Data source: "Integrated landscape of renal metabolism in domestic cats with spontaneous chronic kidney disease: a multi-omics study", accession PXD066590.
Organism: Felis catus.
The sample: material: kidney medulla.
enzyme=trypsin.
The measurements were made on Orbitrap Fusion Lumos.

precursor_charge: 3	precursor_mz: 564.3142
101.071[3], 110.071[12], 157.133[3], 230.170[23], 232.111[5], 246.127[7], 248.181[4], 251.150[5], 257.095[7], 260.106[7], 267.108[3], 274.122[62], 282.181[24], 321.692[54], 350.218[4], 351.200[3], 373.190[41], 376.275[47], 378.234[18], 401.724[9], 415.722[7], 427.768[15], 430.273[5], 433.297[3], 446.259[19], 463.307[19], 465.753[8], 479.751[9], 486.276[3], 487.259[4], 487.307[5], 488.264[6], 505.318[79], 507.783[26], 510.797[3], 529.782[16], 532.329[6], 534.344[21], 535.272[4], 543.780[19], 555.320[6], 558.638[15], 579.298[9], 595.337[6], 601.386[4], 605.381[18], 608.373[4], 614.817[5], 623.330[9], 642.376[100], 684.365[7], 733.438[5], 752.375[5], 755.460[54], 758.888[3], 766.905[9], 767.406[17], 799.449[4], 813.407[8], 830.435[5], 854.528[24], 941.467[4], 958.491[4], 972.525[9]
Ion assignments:
- imm Q, 101.07
- tag ion, 230.17
- b3^2+, 351.20
- y1, 376.28
- b4^2+, 415.72
- y2, 463.31
- b5^2+, 479.75
- y7-NH3^2+, 487.26
- y3, 534.34
- b6^2+, 543.78
- b2-NH3, 555.32
- p-NH3^3+, 558.64
- b7^2+, 579.30
- y4, 605.38
- b8^2+, 614.82
- b3-NH3, 684.37
- y5, 733.44
- b4-NH3, 813.41
- b4, 830.44
- b5-NH3, 941.47
- b5, 958.49
- y7-H2O, 972.53
Proposed sequence: [TMT6plex]-RWEEQQAASK[TMT6plex] (99%)
Chemical formula: C68[13C]8H121N19[15N]2O22
Precursor error: +0.2 ppm
Share of listed intensity explained: 26%
Bonds covered: 7 of 9
Source protein: Glucosidase 2 subunit beta (PRKCSH, A0ABI7ZR54)
Residues whose order the peaks leave open: R1-E3